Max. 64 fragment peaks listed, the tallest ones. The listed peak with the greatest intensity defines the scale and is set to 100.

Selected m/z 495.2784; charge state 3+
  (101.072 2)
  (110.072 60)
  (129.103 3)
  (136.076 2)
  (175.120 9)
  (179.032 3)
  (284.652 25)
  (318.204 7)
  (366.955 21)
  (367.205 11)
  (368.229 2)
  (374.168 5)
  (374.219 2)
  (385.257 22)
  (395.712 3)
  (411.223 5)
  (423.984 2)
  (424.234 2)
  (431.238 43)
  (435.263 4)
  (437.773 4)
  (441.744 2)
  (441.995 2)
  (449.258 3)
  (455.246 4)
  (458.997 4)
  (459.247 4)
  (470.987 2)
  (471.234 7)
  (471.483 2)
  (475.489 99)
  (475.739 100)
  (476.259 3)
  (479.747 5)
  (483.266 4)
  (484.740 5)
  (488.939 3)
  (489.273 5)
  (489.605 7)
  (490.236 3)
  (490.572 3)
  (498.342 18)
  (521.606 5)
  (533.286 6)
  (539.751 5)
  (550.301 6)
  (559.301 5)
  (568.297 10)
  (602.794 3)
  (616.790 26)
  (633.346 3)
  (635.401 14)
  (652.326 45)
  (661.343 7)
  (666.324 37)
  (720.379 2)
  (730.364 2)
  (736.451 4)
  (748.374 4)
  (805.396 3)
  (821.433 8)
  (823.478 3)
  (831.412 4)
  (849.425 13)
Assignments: 175.120: y1+ +R; 385.257: y3+ +PL; 498.342: y4+ +L; 635.401: y5+ +H; 318.204: y5++; 736.451: y6+ +T; 823.478: y7+ +S; 476.259: b4+; 533.286: b5+ +G; 661.343: b6+ +Q; 748.374: b7+ +S; 849.425: b8+ +T; 368.229: y3-NH3+; 730.364: b7-H2O+; 831.412: b8-H2O+; 484.740: b9-H2O++; 633.346: a6+; 720.379: a7+; 821.433: a8+; 489.273: p-H2O+++; 489.605: p-NH3+++; 374.168: internal GQST; 101.072: imm(Q); 110.072: imm(H); 136.076: imm(Y)
Interpretation: RVYGGQSTHLPLR
Reliability: 99%
Molecular formula: C65H106N22O18 | Theoretical neutral mass: 1482.8055 Da | Mass error: +5.3 ppm | Intensity explained: 30% | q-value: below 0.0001 | Observed mass: 1482.813 Da

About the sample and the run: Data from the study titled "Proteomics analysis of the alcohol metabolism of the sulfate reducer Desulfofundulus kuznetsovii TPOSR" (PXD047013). Sampled organism(s): Desulfofundulus sp. TPOSR. Experimental condition: strain: TPOSR (DSM 110707); genome: GCF_011393055.1; material: cells; treatment: lactate (20 mM) as electron donor; time: mid-exponential phase. Peptides were produced with trypsin as the protease. Spectra were recorded on Orbitrap Exploris 480 using HCD fragmentation.